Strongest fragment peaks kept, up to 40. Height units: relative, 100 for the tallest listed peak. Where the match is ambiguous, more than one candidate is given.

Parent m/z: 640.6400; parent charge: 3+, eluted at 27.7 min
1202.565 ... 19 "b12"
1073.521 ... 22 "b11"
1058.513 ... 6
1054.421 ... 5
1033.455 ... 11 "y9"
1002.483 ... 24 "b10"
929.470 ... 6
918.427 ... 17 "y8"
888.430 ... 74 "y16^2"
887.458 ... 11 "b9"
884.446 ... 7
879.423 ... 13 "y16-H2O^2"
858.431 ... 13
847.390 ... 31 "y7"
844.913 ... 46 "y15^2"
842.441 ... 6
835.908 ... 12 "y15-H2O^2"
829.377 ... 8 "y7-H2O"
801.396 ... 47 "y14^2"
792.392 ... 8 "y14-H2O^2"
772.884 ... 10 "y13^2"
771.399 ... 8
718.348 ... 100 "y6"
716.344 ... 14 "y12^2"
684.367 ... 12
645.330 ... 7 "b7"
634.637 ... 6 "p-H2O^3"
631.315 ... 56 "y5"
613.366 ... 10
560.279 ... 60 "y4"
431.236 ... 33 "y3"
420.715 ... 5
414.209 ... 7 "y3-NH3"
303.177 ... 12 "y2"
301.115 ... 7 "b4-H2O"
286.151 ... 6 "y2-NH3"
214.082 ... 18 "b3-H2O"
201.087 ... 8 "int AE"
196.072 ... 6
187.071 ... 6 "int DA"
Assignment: GSSSGIRLEDAESAEQQR, probability 0.99
Calculated monoisotopic mass: 1918.8981 Da
Explained intensity: 89%
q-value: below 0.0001
Protein match: Cyclin dependent-like protein (CTHT_0002560, G0RZD3)
Protein positions: 412-429
Residues the ladder does not order: G1-S2, L8-E9, Q17-R18

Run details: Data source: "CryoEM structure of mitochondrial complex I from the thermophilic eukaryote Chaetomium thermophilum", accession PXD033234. Species sampled: Thermochaetoides thermophila. Conditions of this sample: material: purified mitochondrial complex I. Digestion protease: trypsin. Note that the data were acquired on Orbitrap Fusion Lumos with HCD fragmentation.